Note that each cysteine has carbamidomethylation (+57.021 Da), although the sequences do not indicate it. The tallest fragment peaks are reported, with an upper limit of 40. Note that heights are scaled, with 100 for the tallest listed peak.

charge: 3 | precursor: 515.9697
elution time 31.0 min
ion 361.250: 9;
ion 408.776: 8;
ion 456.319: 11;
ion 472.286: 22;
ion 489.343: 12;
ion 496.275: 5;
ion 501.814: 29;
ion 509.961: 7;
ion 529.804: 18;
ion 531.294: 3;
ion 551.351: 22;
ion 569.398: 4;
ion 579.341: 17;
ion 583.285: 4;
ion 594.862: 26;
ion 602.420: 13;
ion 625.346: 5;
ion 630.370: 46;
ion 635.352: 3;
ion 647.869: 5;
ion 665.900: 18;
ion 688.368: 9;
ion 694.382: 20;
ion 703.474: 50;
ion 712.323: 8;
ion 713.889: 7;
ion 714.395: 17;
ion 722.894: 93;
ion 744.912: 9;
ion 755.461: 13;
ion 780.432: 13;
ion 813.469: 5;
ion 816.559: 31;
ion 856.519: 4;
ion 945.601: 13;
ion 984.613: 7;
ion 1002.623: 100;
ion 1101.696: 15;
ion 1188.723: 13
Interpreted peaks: 361.250 y3 | 489.343 y4 | 602.420 y5 | 703.474 y6 | 816.559 y7 | 408.776 y7 2+ | 945.601 y8 | 1002.623 y9 | 501.814 y9 2+ | 1101.696 y10 | 551.351 y10 2+ | 1188.723 y11 | 594.862 y11 2+ | 630.370 y12 2+ | 665.900 y13 2+ | 984.613 y9-H2O | 583.285 b7-H2O | 712.323 b8-H2O | 509.961 parent-H2O 3+ | 456.319 internal-ITLK
Top candidate: NTAASVGEITLKITK
Confidence: 99%
Not ruled out: -
Modified residues: none; Calculated monoisotopic mass: 1544.8774 Da; Share of listed intensity explained: 62%; Bond coverage: 11 of 14; Measured neutral mass: 1544.887 Da; Order taken from the database: N1-T2, I13-K15

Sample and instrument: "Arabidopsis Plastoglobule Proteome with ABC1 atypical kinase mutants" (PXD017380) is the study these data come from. The sample under study is from Arabidopsis thaliana. Conditions of this sample: strain: Col-0; time: 2.5 weeks growth; medium: soil, 16 hour photoperiod. The peptides come from proteins digested with trypsin. Note that the instrument was Q Exactive.